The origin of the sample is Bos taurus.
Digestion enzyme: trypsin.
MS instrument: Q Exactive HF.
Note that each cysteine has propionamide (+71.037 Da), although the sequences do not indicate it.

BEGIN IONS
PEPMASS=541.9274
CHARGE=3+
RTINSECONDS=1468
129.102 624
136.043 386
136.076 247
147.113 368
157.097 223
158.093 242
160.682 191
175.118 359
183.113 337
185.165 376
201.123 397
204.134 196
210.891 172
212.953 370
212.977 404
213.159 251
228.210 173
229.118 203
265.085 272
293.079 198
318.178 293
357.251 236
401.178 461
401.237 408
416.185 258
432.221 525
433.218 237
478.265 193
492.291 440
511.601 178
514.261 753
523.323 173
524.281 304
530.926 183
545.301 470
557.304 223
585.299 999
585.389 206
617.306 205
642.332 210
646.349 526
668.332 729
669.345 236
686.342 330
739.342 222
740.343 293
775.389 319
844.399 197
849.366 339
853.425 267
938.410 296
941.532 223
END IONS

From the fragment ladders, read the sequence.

Precursor m/z 541.9274 at 3+ works out to 1622.760 Da neutral mass.

y ions in order from the C-terminus, measured from water plus a proton (19.018):
y1 147.113: +128.095 = K
y2 204.134: +57.021 = G
y3 318.178: +114.044 = N
y4 432.221: +114.043 = N
y5 545.301: +113.080 = L/I
y6 646.349: +101.048 = T
y7 775.389: +129.040 = E
y8 938.410: +163.021 = M(+31.99)
Last y ion to whole peptide (MH+): 685.36 = a gap (residues unknown)

b ladder, read from the N-terminal end, beginning with a proton (1.007):
b? 401.178: +400.171 = a gap (residues unknown)
b? 514.261: +113.083 = L/I
b? 585.299: +71.038 = A
b? 686.342: +101.043 = T
b? 849.366: +163.024 = M(+31.99)

Combined: {400.171}LATM[Dioxidation]ETLNNGK. These steps give only the mass of each gap. L is written for L/I.

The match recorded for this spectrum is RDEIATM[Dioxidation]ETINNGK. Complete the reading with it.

400.171 = RDE (calculated 400.171)
Peptide mass: 1622.757 Da (calculated).

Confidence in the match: probable, 90%
Interpreted peaks: y1 (147.11), y2 (204.13), y3 (318.18), y4 (432.22), y5 (545.30), y6 (646.35), y7 (775.39), y8 (938.41), b3 (401.18), b4 (514.26), b5 (585.30), b6 (686.34), b7 (849.37), b13++ (739.34), y1-H2O (129.10), b6-H2O (668.33), b7-H2O++ (416.19), a5 (557.30), int TM[Dioxidation] (265.09), int M[Dioxidation]E (293.08)